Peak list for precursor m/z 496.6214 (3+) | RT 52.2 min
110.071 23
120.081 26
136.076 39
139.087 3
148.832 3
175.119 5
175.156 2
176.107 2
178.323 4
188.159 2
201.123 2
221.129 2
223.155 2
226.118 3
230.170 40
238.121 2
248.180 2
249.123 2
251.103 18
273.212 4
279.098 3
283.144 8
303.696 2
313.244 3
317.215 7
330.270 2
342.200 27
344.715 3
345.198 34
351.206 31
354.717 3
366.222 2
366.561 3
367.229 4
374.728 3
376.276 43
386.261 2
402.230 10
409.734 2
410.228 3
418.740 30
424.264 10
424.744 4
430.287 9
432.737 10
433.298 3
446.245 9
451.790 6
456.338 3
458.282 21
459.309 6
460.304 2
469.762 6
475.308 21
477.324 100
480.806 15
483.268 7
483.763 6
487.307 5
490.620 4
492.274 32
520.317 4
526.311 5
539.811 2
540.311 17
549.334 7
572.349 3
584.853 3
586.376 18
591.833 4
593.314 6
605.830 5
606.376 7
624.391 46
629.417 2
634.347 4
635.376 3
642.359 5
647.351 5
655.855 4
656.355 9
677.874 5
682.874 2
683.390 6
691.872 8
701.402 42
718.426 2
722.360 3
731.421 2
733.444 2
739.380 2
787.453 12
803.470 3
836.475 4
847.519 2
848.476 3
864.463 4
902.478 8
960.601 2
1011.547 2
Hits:
#1 DLK(+229.16)DYFTK(+229.16), 98%
Modifications: a TMT 6/10/11-plex tag on K3 and a TMT 6/10/11-plex tag on K8; Elemental formula: C64[13C]8H112N12[15N]2O19; Calculated monoisotopic mass: 1486.8437 Da; Precursor error: -0.9 ppm; Matched intensity: 54%; Neutral mass: 1486.842 Da
Fragment annotation: immonium F at 120.081; immonium Y at 136.076; a2 at 201.123; int. FT-CO at 221.129; cleaved tag at 230.170; int. FT at 249.123; int. DY-CO at 251.103; int. DY at 279.098; y3-H2O++ at 303.696; b4-H2O++ at 342.200; b4++ at 351.206; y1 at 376.276; b5++ at 432.737; y7+++ at 458.282; y2-H2O at 459.309; y2 at 477.324; precursor-H2O+++ at 490.620; b3 at 586.376; y3-H2O at 606.376; y3 at 624.391; b4-H2O at 683.390; b4 at 701.402; y4 at 787.453; a5 at 836.475; b5 at 864.463; y5 at 902.478

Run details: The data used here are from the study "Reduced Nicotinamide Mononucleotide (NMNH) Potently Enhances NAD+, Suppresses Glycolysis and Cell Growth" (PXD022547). Organism of origin: Homo sapiens. The study tests whether reduced nicotinamide mononucleotide (NMNH) raises NAD+ and NADH more strongly than NMN and how it affects glycolysis, the TCA cycle and cell growth. Proteomics of human cultured cells treated with NMNH or control used TMT sixplex labelling, so each run holds a mix of conditions, apparently split into HPLC fractions. Sample details: material: cultured cells. The proteins underwent trypsin digestion. Fragmentation was carried out by HCD, with Orbitrap Fusion Lumos as the instrument.